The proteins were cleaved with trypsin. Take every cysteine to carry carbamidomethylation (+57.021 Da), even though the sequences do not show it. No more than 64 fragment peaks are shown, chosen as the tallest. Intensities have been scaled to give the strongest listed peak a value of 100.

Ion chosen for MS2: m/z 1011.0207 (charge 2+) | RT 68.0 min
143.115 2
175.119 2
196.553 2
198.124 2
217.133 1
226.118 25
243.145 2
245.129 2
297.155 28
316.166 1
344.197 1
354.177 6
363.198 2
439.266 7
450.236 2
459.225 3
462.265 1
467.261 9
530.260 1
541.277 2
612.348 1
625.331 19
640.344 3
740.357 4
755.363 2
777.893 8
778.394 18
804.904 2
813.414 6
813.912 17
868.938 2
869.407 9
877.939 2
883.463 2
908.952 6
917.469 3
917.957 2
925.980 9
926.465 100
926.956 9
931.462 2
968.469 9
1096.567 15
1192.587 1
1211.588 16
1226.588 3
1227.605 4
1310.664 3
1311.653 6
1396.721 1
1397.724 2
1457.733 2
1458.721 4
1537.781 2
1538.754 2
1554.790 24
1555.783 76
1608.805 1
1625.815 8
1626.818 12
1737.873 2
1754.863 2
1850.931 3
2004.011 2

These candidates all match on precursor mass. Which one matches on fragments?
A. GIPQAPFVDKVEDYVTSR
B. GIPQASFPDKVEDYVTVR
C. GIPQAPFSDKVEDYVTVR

Choice A, GIPQAPFVDKVEDYVTSR.

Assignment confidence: 99%
Fragment annotation:
297.155  internal PQA
1554.790  y13+
625.331  y5+
1211.588  y10+
1096.567  y9+
1626.818  y14+ iso1
869.407  y7+
925.980  y16++
467.261  b5+
968.469  y8+
1625.815  y14+
777.893  y13++
439.266  a5+
813.414  y14++
740.357  y6+
1850.931  y16+
917.469  y16-NH3++
640.344  internal PQAPFV
1310.664  y11+
459.225  internal PFVD
363.198  y3+
1537.781  y13-NH3+
175.119  y1+
541.277  internal PQAPF
245.129  y2-NH3+
868.938  y15-NH3++
1457.733  y12+
450.236  b5-NH3+
804.904  y14-NH3++
1397.724  b13+ iso1
1396.721  b13+
344.197  internal PFV
462.265  y4+
1608.805  y14-NH3+
316.166  internal APF